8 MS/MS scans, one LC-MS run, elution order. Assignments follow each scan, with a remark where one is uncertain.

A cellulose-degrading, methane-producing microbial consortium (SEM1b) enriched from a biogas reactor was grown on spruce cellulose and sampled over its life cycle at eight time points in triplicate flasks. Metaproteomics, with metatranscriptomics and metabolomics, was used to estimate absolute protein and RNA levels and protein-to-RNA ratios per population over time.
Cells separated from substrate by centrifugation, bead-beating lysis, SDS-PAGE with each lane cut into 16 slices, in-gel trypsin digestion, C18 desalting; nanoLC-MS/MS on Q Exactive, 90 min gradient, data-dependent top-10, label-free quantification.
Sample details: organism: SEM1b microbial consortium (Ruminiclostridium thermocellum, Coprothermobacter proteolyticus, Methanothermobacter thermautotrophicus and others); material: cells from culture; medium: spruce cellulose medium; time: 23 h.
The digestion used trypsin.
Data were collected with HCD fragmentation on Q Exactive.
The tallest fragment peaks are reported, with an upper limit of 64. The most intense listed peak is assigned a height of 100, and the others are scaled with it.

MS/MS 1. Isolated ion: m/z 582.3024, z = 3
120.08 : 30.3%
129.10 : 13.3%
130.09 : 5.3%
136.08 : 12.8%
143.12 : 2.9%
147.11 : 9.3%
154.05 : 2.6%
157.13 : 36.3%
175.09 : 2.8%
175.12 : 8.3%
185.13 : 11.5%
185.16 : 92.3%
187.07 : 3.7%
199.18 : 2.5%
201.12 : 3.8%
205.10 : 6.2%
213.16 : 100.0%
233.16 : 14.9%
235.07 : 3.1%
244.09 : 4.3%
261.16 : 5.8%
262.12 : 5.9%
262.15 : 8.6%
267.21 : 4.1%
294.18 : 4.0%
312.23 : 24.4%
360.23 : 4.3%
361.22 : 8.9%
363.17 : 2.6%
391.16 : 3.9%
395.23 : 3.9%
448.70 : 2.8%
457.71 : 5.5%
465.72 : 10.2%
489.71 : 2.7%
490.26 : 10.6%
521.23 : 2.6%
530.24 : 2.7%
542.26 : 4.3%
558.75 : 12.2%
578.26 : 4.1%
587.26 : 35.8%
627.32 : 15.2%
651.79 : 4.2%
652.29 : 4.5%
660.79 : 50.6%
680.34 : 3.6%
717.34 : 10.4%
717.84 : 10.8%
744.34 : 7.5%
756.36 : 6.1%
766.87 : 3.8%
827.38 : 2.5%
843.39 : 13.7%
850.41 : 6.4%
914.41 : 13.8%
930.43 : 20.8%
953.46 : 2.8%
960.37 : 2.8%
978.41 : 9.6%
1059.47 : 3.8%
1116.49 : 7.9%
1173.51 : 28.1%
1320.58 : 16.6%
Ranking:
* VLVIFGGQ[Deamidated]SSEHEVSR: 98%
Theoretical neutral mass: 1743.8792 Da
Mass error: +3.6 ppm
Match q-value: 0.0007
Measured neutral mass: 1743.885 Da
Peak assignments:
b2: 213.16
a2: 185.16
y12^2: 660.79
y11^2: 587.26
imm(F): 120.08
y11: 1173.51
b3: 312.23
y8: 930.43
y12: 1320.58
y5: 627.32
IF-CO internal: 233.16
y7: 843.39
y10^2: 558.75
y13^2 iso1: 717.84
y4: 490.26
y13^2: 717.34
y8^2: 465.72
y3: 361.22
y2: 262.15
y1: 175.12
y10: 1116.49
FG internal: 205.10
y6: 756.36
FGG internal: 262.12
IF internal: 261.16
y12-H2O^2 iso1: 652.29
GGQ[Deamidated] internal: 244.09
VIF internal: 360.23
y12-H2O^2: 651.79
y11-H2O^2: 578.26
FGGQ[Deamidated] internal: 391.16
y14^2: 766.87
y9: 1059.47
GQ[Deamidated] internal: 187.07
y9^2: 530.24
y9-H2O^2: 521.23

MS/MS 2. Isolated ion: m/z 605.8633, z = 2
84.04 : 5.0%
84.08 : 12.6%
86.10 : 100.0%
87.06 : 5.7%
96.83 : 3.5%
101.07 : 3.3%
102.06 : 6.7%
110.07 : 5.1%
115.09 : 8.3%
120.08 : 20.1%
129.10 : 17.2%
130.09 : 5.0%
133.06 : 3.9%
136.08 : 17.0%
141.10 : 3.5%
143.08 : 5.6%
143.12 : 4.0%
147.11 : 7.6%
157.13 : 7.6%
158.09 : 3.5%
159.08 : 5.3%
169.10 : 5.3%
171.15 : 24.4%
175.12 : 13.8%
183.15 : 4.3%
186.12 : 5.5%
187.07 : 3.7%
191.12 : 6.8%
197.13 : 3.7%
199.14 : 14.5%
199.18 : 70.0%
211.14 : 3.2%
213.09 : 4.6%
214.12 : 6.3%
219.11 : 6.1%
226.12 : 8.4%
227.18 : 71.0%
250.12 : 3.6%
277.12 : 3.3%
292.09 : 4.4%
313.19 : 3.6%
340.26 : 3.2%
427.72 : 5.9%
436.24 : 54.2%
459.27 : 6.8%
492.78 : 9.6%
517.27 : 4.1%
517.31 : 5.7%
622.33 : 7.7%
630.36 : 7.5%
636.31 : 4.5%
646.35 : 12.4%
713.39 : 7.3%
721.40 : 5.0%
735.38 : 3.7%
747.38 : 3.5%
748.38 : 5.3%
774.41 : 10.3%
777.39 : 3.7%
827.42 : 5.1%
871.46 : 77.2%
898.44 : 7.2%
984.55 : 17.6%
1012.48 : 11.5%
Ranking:
* LILPQQ[Deamidated]QTIR: 95%
Theoretical neutral mass: 1209.7081 Da
Mass error: +3.2 ppm
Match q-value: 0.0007
Measured neutral mass: 1209.712 Da
Peak assignments:
imm(L/I): 86.10
y7: 871.46
b2: 227.18
a2: 199.18
y7^2: 436.24
y8: 984.55
y1: 175.12
y5: 646.35
y6: 774.41
y8^2: 492.78
PQ internal: 226.12
y7-NH3^2: 427.72
y4: 517.31
imm(Q-NH3): 84.04
LP-CO internal: 183.15
y1-NH3: 158.09
imm(Q): 101.07
b3: 340.26
LP internal: 211.14

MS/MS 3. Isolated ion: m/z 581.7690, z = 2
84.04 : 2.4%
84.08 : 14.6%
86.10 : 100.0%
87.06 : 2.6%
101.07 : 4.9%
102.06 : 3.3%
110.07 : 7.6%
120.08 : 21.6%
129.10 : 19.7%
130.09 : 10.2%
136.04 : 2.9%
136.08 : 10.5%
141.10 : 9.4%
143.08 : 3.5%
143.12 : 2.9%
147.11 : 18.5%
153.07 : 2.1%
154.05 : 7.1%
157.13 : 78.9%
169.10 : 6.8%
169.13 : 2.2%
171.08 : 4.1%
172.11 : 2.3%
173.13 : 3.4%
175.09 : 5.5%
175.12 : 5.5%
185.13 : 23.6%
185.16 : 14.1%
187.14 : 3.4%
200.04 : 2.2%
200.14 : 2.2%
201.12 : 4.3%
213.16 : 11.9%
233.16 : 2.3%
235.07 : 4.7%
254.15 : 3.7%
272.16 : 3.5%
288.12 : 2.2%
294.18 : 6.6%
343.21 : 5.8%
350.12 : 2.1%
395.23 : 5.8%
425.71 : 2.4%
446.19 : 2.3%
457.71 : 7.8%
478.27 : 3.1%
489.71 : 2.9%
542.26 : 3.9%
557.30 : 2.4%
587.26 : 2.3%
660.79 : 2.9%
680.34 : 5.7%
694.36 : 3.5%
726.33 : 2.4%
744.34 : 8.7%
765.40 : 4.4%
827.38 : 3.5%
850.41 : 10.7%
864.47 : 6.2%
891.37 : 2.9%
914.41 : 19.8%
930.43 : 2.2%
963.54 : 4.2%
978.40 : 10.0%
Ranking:
* ALSM[Oxidation]WM[Dioxidation]TFK: 60%
* ALSM[Oxidation]W[Dioxidation]MTFK: 30%
These differ only in where the modification sits.
Measured neutral mass: 1161.523 Da
Peak assignments (first sequence):
imm(L/I): 86.10
a2: 157.13
b2: 185.13
imm(F): 120.08
y7-CH4SO: 914.41
y1-H2O: 129.10
y1: 147.11
imm(K-NH3): 84.08
y1-NH3: 130.09
y7: 978.40
y5: 744.34
y7-CH4SO^2: 457.71
y2: 294.18
y3: 395.23
SM[Oxidation] internal: 235.07
LS internal: 201.12
b3-H2O: 254.15
y6-CH4SO: 827.38
b3: 272.16
LS-CO internal: 173.13
y6: 891.37
y7^2: 489.71
y5-H2O: 726.33
b5-H2O: 587.26
y6^2: 446.19
WM[Dioxidation] internal: 350.12

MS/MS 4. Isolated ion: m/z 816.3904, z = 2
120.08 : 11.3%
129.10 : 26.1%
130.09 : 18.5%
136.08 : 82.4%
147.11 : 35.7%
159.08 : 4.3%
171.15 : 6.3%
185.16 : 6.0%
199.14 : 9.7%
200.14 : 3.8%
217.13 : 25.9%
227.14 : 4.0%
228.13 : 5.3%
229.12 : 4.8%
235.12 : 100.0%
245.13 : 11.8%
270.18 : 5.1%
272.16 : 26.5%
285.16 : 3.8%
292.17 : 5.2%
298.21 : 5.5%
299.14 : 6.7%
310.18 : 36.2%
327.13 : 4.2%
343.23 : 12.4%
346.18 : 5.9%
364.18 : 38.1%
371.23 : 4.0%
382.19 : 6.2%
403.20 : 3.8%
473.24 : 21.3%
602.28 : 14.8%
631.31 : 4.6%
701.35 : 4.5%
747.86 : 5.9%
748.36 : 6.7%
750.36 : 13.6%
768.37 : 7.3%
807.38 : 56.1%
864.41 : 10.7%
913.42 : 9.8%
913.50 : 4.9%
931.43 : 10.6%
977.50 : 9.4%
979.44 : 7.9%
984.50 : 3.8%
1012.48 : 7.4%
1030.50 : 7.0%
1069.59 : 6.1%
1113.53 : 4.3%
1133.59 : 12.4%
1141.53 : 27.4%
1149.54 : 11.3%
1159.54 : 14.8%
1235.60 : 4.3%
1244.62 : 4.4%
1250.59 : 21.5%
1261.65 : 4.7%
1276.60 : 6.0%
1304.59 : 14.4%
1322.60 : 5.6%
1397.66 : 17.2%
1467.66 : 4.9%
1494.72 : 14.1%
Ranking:
* HPFTGIDYIN[Deamidated]YYK: 99%
Theoretical neutral mass: 1630.7668 Da
Mass error: -0.3 ppm
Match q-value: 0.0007
Measured neutral mass: 1630.766 Da
Peak assignments:
b2: 235.12
imm(Y): 136.08
parent-H2O^2: 807.38
b3-H2O: 364.18
y2: 310.18
y1: 147.11
b10-H2O: 1141.53
TGI internal: 272.16
y1-H2O: 129.10
PF-CO internal: 217.13
y10: 1250.59
y3: 473.24
y1-NH3: 130.09
y11: 1397.66
b10: 1159.54
b11-H2O: 1304.59
y12: 1494.72
b7-H2O: 750.36
PF internal: 245.13
imm(F): 120.08
y9: 1149.54
y6: 864.41
b8: 931.43
b8-H2O: 913.42
y7: 979.44
b7: 768.37
YY-CO internal: 299.14
y12^2 iso1: 748.36
b3: 382.19
y12^2: 747.86
PFT internal: 346.18
b11: 1322.60
y2-H2O: 292.17
b12-H2O: 1467.66
ID internal: 229.12
PFTGID internal: 631.31
y5: 701.35
TG internal: 159.08
YY internal: 327.13
PFTG internal: 403.20

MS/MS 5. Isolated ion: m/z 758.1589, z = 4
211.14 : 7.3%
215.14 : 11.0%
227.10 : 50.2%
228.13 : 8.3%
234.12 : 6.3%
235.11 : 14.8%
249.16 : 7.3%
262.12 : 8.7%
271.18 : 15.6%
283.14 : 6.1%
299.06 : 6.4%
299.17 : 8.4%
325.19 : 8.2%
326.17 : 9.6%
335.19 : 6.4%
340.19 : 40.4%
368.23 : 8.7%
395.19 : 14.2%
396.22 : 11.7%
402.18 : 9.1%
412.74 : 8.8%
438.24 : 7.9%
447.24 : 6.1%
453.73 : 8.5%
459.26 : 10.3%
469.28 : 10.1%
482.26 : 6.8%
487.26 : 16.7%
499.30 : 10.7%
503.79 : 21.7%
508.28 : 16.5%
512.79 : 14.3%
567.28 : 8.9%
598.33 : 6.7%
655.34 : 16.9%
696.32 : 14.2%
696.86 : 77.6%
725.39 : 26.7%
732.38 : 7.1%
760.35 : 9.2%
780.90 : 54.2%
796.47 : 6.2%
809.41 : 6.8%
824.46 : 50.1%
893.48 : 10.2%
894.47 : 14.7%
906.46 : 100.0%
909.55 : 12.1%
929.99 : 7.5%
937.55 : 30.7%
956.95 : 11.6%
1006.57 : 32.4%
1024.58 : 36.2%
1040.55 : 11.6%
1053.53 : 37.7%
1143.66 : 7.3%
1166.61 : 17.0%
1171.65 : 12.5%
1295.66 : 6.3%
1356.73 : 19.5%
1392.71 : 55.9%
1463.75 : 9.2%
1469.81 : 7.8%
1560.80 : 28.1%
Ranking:
* LTQRPEVISFAGGLPAPELFPVEEFKR as its M+2 isotope: 90%
Theoretical neutral mass: 3026.6229 Da
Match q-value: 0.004
Measured neutral mass: 3028.606 Da (M+2 peak)
Peak assignments:
b7: 824.46
PEL internal: 340.19
b9: 1024.58
b9-H2O: 1006.57
b8: 937.55
b6: 725.39
b9-H2O^2: 503.79
b13: 1356.73
PAPELF internal: 655.34
PELF internal: 487.26
PAPEL internal: 508.28
b9^2: 512.79
PAPE internal: 395.19
b10: 1171.65
a8: 909.55
b2: 215.14
b4: 499.30
y16^2: 893.48
b8^2: 469.28
b3-NH3: 326.17
b7^2: 412.74
AGGL internal: 299.17
GGL internal: 228.13
b3-H2O: 325.19
b14: 1469.81
a10: 1143.66
a7: 796.47

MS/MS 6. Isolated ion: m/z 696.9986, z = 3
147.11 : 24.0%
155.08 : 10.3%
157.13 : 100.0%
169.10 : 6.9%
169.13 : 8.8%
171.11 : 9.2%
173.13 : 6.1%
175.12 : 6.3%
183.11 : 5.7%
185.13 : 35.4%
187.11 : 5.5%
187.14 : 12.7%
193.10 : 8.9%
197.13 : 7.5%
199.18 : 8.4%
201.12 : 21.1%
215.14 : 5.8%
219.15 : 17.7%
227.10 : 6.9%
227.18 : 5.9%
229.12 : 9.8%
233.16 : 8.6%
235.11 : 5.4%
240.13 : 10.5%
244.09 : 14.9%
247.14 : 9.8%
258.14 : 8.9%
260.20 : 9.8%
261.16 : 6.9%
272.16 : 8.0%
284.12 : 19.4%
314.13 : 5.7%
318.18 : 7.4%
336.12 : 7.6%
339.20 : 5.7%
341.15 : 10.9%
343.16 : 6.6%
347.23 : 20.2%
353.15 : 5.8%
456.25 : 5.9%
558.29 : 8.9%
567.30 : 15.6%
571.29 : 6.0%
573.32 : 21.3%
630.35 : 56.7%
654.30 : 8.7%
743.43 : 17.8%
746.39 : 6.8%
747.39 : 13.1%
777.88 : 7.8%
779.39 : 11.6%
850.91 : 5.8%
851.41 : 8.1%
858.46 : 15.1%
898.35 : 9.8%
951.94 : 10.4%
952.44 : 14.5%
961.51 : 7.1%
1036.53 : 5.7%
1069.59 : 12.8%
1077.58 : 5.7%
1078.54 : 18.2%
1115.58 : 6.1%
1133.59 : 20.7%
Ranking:
* AISDFGPADIGYDIGPESIK with an aluminium ion in place of three protons (+23.958 Da); the site is not settled: 90%
Measured neutral mass: 2087.974 Da
Peak assignments:
a2: 157.13
y6: 630.35
b2: 185.13
y1: 147.11
y5: 573.32
IS internal: 201.12
y3: 347.23
GPE internal: 284.12
y10: 1078.54
y7: 743.43
y8: 858.46
GP internal: 155.08
DI internal: 229.12
y2: 260.20
b9: 898.35
IG internal: 171.11
b3: 272.16
GYD internal: 336.12
PE internal: 227.10
PA internal: 169.10
IS-CO internal: 173.13
PES internal: 314.13
IS-H2O internal: 183.11

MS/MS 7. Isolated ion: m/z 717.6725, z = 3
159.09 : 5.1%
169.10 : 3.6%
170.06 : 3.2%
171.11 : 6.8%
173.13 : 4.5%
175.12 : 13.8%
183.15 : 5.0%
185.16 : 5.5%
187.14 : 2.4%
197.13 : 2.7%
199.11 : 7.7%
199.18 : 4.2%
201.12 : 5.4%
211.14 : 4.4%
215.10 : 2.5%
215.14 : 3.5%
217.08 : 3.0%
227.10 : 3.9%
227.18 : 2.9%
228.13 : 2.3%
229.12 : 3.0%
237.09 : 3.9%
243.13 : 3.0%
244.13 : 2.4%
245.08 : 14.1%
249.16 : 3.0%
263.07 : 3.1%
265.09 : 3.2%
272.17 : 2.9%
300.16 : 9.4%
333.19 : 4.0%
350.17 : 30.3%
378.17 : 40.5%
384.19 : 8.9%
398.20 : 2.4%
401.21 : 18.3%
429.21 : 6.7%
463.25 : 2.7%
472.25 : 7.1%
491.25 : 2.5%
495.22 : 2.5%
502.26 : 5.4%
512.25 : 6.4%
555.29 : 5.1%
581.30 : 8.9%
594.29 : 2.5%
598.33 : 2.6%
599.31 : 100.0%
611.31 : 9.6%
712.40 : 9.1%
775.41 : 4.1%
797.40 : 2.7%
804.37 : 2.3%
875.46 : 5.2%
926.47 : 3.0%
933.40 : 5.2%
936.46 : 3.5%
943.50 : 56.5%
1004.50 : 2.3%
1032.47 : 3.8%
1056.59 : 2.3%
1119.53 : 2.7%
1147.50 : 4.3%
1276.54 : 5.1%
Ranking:
* IWELM[Oxidation]EQ[Deamidated]VDN[Deamidated]YIPTPER: 80%
* something unlisted: 20%
Measured neutral mass: 2149.996 Da
Peak assignments:
y5: 599.31
y3: 401.21
y1: 175.12
y5^2: 300.16
y6: 712.40
y5-H2O: 581.30
y3-NH3: 384.19
b3: 429.21
y4: 502.26
y7: 875.46
imm(W): 159.09
b10: 1276.54
a2: 272.17

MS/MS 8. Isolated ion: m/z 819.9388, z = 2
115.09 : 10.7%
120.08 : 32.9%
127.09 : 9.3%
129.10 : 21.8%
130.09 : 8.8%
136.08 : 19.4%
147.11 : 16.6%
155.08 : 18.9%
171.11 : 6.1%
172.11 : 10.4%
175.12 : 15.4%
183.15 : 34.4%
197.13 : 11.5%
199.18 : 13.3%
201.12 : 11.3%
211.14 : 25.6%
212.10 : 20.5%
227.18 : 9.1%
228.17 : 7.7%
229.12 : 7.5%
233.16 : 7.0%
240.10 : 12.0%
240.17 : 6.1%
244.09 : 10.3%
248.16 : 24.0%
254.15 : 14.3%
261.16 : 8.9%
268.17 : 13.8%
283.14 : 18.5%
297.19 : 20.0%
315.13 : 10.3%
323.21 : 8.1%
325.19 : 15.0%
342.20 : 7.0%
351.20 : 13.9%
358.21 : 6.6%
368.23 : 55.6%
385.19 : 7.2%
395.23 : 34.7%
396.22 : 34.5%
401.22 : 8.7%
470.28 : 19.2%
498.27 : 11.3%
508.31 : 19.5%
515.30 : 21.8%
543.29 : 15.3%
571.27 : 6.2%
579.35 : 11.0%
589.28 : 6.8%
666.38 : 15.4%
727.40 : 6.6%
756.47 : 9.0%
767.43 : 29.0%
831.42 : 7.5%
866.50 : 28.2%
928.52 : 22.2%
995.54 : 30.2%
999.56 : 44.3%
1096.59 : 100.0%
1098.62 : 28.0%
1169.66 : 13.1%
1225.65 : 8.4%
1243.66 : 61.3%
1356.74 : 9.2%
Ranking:
* AGGPLFTEVTSALFTK: 99%
Theoretical neutral mass: 1637.8665 Da
Mass error: -2.1 ppm
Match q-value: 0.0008
Measured neutral mass: 1637.863 Da
Peak assignments:
y10: 1096.59
y11: 1243.66
a5: 368.23
y3: 395.23
b5: 396.22
PL-CO internal: 183.15
imm(F): 120.08
y9: 995.54
y7: 767.43
y8: 866.50
PL internal: 211.14
y2: 248.16
a6: 515.30
y1-H2O: 129.10
GGP internal: 212.10
y4: 508.31
GP internal: 155.08
b4: 283.14
y1: 147.11
y6: 666.38
b6: 543.29
GGPL internal: 325.19
GPL internal: 268.17
VT internal: 201.12
y9^2: 498.27
y5: 579.35
GP-CO internal: 127.09
y12: 1356.74
LF internal: 261.16
y1-NH3: 130.09
y11-H2O: 1225.65
EV internal: 229.12
LF-CO internal: 233.16
y13^2: 727.40
PLF internal: 358.21